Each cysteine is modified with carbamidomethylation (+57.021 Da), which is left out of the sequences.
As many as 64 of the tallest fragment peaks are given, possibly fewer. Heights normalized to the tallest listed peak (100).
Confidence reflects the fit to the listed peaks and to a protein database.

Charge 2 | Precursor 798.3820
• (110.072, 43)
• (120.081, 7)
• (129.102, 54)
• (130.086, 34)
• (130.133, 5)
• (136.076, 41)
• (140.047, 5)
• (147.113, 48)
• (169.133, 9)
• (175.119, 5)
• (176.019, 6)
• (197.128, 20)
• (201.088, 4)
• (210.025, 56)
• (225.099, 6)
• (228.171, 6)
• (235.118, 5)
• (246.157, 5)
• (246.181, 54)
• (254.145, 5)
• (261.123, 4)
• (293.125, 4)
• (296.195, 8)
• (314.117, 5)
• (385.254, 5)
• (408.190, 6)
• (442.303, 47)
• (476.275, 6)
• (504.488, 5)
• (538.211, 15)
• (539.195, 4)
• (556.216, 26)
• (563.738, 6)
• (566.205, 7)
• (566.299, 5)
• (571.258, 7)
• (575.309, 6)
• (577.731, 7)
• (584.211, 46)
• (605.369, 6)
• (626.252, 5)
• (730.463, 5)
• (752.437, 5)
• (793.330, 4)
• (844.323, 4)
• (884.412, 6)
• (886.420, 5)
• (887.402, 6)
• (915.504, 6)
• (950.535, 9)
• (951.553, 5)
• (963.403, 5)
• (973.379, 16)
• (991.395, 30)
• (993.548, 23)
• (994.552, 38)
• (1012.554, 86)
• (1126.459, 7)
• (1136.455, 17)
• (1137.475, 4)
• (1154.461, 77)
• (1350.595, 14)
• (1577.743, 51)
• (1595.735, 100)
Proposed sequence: EAMDHPYFYPVVK
Conf.: 0.99
PTMs: none
Chemical formula: C76H106N16O20S
Mass error: +0.3 ppm
Backbone bonds with an ion: 10 of 12
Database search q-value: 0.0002
Protein: non-specific serine/threonine protein kinase (NEMVEDRAFT_v1g166091, A7S3V6)
Species: Nematostella vectensis
Measured neutral mass: 1594.749 Da
Annotated peaks:
mz,ion
147.113,y1
246.181,y2
442.303,y4
605.369,y5
752.437,y6
915.504,y7
1012.554,y8
575.309,y9 2+
201.088,b2
584.211,b5
844.323,b7
991.395,b8
1154.461,b9
577.731,b9 2+
626.252,b10 2+
1350.595,b11
129.102,y1-H2O
130.086,y1-NH3
228.171,y2-H2O
314.117,b3-H2O
566.205,b5-H2O
973.379,b8-H2O
1136.455,b9-H2O
556.216,a5
963.403,a8
1126.459,a9
169.133,internal PV-CO
197.128,internal PV
235.118,internal HP
261.123,internal PY
296.195,internal PVV
408.190,internal PYF
571.258,internal PYFY
110.072,H immonium
120.081,F immonium
136.076,Y immonium

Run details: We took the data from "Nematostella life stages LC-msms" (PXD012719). The sample material stems from Nematostella vectensis. Enzyme: trypsin. The experiment used Q Exactive as its mass spectrometer. Fragment peaks have been charge-reduced to 1+ wherever their charge could be determined.